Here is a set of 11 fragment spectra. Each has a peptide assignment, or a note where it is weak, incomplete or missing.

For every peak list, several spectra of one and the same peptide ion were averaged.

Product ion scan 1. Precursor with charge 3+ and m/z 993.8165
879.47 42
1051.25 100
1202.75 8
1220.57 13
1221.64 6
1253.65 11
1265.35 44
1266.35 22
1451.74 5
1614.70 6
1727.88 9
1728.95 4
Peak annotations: {"879.47": "y5", "1253.65": "y8 +ENM", "1220.57": "b8", "1051.25": "b15^2+", "1265.35": "b19^2+", "1202.75": "b8-H2O", "1221.64": "b8 isotope"}
Top hit: (itraq8)-NEEELTSLDDYIENMGENQK(itraq8), probability 60%

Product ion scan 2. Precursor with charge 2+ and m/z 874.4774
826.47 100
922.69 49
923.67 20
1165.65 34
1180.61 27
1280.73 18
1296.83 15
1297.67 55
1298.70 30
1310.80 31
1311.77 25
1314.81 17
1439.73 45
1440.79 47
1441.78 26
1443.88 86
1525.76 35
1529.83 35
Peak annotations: {"922.69": "y5", "1280.73": "y8 +END", "826.47": "b4", "1297.67": "b8", "1180.61": "b7-H2O", "923.67": "y5 isotope", "1298.70": "b8 isotope"}
Top hit: (itraq8)-YENDWSVVK(itraq8), probability 90%

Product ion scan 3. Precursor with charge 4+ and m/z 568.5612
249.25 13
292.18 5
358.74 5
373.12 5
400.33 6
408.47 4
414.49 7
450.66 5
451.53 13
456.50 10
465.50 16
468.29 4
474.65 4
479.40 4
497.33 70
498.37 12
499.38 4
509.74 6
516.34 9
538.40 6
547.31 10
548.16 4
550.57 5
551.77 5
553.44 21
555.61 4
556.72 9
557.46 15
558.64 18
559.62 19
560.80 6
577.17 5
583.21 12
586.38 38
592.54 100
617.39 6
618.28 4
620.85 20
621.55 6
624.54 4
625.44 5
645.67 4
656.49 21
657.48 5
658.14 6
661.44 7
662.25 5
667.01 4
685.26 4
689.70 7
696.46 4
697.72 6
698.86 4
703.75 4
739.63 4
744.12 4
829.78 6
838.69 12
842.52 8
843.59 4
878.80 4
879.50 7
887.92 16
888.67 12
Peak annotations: {"400.33": "y4", "497.33": "y5 +P", "249.25": "y5^2+", "620.85": "y9^2+", "656.49": "y10^2+ +A", "468.29": "b1 +(itraq8)-Y", "516.34": "b6^2+", "838.69": "b9^2+ +PK(itraq8)D", "887.92": "b10^2+ +V", "498.37": "y5 isotope"}
Top hit: (itraq8)-YFETDAPK(itraq8)DVPGAPR, probability 99%

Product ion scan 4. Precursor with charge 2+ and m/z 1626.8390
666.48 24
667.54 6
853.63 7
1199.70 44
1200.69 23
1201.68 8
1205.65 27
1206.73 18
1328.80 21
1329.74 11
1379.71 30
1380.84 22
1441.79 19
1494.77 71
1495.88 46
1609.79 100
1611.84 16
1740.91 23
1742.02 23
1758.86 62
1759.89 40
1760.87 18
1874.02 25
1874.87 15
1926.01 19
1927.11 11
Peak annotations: {"1199.70": "y8", "1328.80": "y9 +E", "1441.79": "y10 +L", "1758.86": "y13 +DMA", "1874.02": "y14 +D", "666.48": "b3 +(itraq8)-VYV", "1379.71": "b10", "1494.77": "b11 +D", "1609.79": "b12 +D", "1740.91": "b13 +M", "1205.65": "b8-H2O", "667.54": "b3 isotope", "1200.69": "y8 isotope", "1329.74": "y9 isotope", "1380.84": "b10 isotope", "1495.88": "b11 isotope", "1742.02": "b13 isotope", "1759.89": "y13 isotope", "1874.87": "y14 isotope"}
Top hit: (itraq8)-VYVGNLSWGVDDMALESLFSEQGK(itraq8), probability 90%

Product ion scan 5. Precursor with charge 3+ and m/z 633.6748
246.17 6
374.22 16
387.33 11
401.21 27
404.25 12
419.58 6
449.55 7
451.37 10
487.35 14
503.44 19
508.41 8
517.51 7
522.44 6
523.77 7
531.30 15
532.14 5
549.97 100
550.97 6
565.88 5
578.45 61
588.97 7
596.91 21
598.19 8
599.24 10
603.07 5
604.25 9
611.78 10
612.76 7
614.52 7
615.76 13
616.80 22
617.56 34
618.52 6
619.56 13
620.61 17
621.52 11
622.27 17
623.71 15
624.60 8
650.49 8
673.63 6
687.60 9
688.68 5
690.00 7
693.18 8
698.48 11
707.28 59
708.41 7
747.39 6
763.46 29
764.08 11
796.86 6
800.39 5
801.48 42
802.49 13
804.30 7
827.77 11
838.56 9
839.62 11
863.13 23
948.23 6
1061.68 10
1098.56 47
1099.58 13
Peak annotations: {"246.17": "y2 +AR", "374.22": "y3 +Q", "487.35": "y4 +L", "650.49": "y5 +Y", "838.56": "y7 +MG", "1098.56": "y9 +PY", "549.97": "y9^2+", "404.25": "b1 +(itraq8)-V", "503.44": "b2 +V", "617.56": "b3 +N", "801.48": "b5 +PS", "1061.68": "b7 +PY", "531.30": "b7^2+", "596.91": "b8^2+ +M", "763.46": "b11^2+ +GYL", "827.77": "b12^2+ +Q", "863.13": "b13^2+ +A", "690.00": "y12-H2O^2+", "522.44": "b7-H2O^2+", "707.28": "y6 or b10^2+", "618.52": "b3 isotope", "802.49": "b5 isotope", "1099.58": "y9 isotope"}
Top hit: (itraq8)-VVNPSPYMGYLQAR, probability 99%

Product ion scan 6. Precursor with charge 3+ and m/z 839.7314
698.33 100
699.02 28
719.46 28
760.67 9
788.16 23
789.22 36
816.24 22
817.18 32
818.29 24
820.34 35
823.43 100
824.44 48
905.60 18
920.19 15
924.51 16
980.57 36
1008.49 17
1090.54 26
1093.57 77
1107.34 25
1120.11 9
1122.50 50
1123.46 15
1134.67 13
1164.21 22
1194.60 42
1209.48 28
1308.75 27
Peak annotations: {"823.43": "y7", "1008.49": "y9 +NA", "1122.50": "y11 +GG", "1209.48": "y12 +S", "719.46": "b4", "980.57": "b7 +GFG", "1093.57": "b8 +L", "1194.60": "b9 +T", "1308.75": "b10 +N", "698.33": "b11^2+ +S", "905.60": "b16^2+ or b6-H2O", "824.44": "y7 isotope", "1123.46": "y11 isotope"}
Top hit: (itraq8)-AVDEGFGLTNSGGNADEDAAFR, probability 90%

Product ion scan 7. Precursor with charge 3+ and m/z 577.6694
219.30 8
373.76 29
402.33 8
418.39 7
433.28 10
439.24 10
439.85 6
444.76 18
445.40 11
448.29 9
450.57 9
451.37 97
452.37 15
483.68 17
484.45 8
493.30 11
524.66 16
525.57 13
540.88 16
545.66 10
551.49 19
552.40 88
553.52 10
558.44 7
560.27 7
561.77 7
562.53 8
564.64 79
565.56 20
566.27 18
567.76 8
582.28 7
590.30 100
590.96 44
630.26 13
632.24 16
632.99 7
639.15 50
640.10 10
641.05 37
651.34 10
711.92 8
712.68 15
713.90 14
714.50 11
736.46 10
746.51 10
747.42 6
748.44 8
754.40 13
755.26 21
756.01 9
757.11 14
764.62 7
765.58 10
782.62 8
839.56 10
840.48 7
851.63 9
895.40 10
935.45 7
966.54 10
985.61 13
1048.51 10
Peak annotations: {"451.37": "y1 +K(itraq8)", "552.40": "y2 +T", "651.34": "y3 +V", "765.58": "y4 +N", "433.28": "b2 +(itraq8)-GA", "782.62": "b5 +DFS", "895.40": "b6 +L", "448.29": "b6^2+", "966.54": "b7 +A", "483.68": "b7^2+", "540.88": "b8^2+ +N", "590.30": "b9^2+ +V", "641.05": "b10^2+ +T", "748.44": "y4-NH3", "439.24": "b6-H2O^2+", "452.37": "y1 isotope", "553.52": "y2 isotope"}
Top hit: (itraq8)-GADFSLANVTK(itraq8), probability 90%

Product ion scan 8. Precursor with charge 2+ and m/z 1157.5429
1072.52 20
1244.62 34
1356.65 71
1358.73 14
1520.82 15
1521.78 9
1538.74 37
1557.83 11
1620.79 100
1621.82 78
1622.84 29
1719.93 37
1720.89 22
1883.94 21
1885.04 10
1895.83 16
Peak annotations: {"1356.65": "y11", "1620.79": "y13 +TY", "1895.83": "y15 +C(cam)D", "1719.93": "b12", "1538.74": "b11-H2O", "1621.82": "y13 isotope", "1720.89": "b12 isotope"}
Top hit: (itraq8)-NC(cam)DTYLGEVTVYYPC(cam)R, probability 90%

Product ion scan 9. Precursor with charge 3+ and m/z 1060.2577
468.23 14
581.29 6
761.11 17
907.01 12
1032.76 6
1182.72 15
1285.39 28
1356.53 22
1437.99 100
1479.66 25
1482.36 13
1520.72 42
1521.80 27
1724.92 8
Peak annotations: {"1182.72": "y7", "1520.72": "y11", "761.11": "y11^2+", "1724.92": "y13 +GF", "1356.53": "y20^2+", "468.23": "b1 +(itraq8)-Y", "907.01": "b12^2+", "1437.99": "b8-NH3", "1521.80": "y11 isotope"}
Top hit: (itraq8)-YAK(itraq8)PESGIGFPGALELVTEC(cam)K(itraq8), probability 90%

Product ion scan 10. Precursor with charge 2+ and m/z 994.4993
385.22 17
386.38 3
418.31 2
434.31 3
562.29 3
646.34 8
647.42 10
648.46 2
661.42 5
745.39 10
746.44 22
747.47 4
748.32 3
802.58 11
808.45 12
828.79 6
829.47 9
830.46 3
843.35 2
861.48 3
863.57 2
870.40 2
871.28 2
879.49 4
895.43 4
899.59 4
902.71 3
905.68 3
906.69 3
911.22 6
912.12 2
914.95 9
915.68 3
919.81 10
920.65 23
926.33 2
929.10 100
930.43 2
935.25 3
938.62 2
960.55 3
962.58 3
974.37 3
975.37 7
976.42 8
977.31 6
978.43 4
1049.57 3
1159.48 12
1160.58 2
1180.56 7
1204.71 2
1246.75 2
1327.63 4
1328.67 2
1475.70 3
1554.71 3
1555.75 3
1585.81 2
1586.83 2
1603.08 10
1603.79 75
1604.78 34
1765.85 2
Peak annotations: {"385.22": "y4", "829.47": "y8", "1180.56": "y11 +STY", "1327.63": "y12 +F", "1554.71": "y14 +QV", "434.31": "b1 +(itraq8)-E", "562.29": "b2 +Q", "661.42": "b3 +V", "808.45": "b4 +F", "895.43": "b5 +S", "1159.48": "b7 +TY", "1246.75": "b8 +S", "1475.70": "b10 +DN", "1603.79": "b11 +Q", "975.37": "y9-NH3", "1585.81": "b11-H2O", "386.38": "y4 isotope", "830.46": "y8 isotope", "1160.58": "b7 isotope", "1328.67": "y12 isotope", "1555.75": "y14 isotope", "1604.78": "b11 isotope"}
Top hit: (itraq8)-EQVFSTYSDNQPGVL, probability 99%

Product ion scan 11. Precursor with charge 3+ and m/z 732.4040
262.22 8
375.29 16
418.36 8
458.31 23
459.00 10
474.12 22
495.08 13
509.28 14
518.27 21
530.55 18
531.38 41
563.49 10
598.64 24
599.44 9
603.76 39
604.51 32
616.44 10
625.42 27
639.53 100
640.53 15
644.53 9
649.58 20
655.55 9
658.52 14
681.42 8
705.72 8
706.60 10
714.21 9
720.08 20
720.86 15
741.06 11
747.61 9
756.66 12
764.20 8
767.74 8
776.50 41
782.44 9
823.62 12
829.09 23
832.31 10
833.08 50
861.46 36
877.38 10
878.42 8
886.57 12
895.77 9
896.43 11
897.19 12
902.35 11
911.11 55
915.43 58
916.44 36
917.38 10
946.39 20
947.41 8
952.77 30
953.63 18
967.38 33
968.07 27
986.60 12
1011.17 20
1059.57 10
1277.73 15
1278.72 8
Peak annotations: {"262.22": "y2 +SR", "375.29": "y3 +I", "474.12": "y4 +V", "531.38": "y5 +G", "644.53": "y6 +I", "886.57": "y9 +NGA", "896.43": "y18^2+", "655.55": "b10^2+", "741.06": "b12^2+ +NG", "776.50": "b13^2+ +A", "833.08": "b14^2+ +I", "861.46": "b15^2+ +G", "911.11": "b16^2+ +V", "967.38": "b17^2+ +I", "1011.17": "b18^2+ +S"}
Top hit: (itraq8)-VSSDFVDAALNGAIGVISR, probability 90%

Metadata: Organism: Arabidopsis thaliana. Fragmentation used: CID. Fragment tolerance: 0.5 m/z.